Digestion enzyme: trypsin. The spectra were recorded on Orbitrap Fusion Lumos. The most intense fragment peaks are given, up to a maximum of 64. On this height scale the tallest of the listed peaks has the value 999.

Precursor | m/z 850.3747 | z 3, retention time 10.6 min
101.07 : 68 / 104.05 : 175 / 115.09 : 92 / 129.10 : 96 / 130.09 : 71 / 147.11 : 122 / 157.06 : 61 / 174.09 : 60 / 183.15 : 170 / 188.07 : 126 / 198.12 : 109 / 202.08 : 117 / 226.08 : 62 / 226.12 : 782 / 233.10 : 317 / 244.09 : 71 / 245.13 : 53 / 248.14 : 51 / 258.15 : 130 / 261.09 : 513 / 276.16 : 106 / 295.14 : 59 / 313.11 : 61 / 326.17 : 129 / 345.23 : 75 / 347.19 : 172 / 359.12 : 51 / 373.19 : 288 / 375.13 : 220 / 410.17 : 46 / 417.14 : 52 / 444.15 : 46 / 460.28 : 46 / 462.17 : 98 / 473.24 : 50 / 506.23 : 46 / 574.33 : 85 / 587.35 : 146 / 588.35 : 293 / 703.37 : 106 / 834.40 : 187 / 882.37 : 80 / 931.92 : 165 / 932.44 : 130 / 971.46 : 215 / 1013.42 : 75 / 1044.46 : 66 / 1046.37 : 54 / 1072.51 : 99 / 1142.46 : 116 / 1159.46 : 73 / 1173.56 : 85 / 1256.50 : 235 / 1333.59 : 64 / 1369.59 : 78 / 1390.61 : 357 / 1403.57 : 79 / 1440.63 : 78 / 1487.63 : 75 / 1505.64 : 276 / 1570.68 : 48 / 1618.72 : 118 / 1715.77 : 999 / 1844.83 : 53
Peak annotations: 147.11 y1, 276.16 y2, 347.19 y3, 703.37 y6, 834.40 y7, 971.46 y8, 1072.51 y9, 1173.56 y10, 1333.59 y11, 1390.61 y12, 1505.64 y13, 1618.72 y14, 1715.77 y15, 931.92 y16^2, 261.09 b2, 375.13 b3, 462.17 b4, 129.10 y1-H2O, 130.09 y1-NH3, 258.15 y2-H2O, 1487.63 y13-H2O, 1844.83 y16-H2O, 444.15 b4-H2O, 233.10 a2, 174.09 int. NS-CO, 198.12 int. PQ-CO, 202.08 int. NS, 226.08 int. EN-H2O, 226.12 int. PQ, 244.09 int. EN, 245.13 int. FP, 326.17 int. PID, 373.19 int. PQF, 473.24 int. FPID, 101.07 Q immonium, 104.05 M immonium
Hits: {"MENSPQFPIDGC(+57.02)TTHMENLAEK": "99%"}
Modifications: carbamidomethylation on C12
Chemical formula: C106H165N29O38S3
Mass error: -0.4 ppm
Share of listed intensity explained: 72%
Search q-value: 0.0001
Observed mass: 2548.102 Da